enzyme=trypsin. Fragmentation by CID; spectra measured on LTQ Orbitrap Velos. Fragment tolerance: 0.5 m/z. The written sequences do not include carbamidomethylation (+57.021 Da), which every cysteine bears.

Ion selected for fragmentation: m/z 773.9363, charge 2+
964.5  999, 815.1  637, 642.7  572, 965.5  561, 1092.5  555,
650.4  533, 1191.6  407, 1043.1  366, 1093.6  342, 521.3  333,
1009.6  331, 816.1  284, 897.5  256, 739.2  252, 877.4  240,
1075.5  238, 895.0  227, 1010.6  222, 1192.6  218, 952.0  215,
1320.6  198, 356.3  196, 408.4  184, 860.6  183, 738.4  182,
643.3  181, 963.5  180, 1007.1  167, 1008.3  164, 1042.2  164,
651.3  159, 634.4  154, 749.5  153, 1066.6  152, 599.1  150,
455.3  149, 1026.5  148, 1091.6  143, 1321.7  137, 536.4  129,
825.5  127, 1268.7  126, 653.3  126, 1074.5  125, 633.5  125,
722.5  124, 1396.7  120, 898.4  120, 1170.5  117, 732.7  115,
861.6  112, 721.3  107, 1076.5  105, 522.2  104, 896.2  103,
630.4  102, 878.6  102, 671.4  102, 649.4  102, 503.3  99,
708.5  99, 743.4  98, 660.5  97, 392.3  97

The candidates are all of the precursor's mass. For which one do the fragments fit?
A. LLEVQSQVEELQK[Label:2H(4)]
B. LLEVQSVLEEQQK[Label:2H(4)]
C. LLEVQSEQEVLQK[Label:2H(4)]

Result: A, LLEVQSQVEELQK[Label:2H(4)]. b and y ions with a match: 16 for A, 11 for B and 11 for C.

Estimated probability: 99%
Annotation:
  964.5 y8
  965.5 y8 M+1
  1092.5 y9
  650.4 y5
  1191.6 y10
  1093.6 y9 M+1
  521.3 y4
  897.5 b8
  877.4 y7
  1075.5 y9-NH3
  1192.6 y10 M+1
  1320.6 y11
  356.3 b3
  651.3 y5 M+1
  749.5 y6
  455.3 b4
  1026.5 b9
  1321.7 y11 M+1
  1268.7 b11
  653.3 b6-NH3
  1074.5 y9-H2O
  1396.7 b12
  898.4 b8 M+1
  1076.5 y9-NH3 M+1
  522.2 y4 M+1
  878.6 y7 M+1
  503.3 y4-H2O
  392.3 y3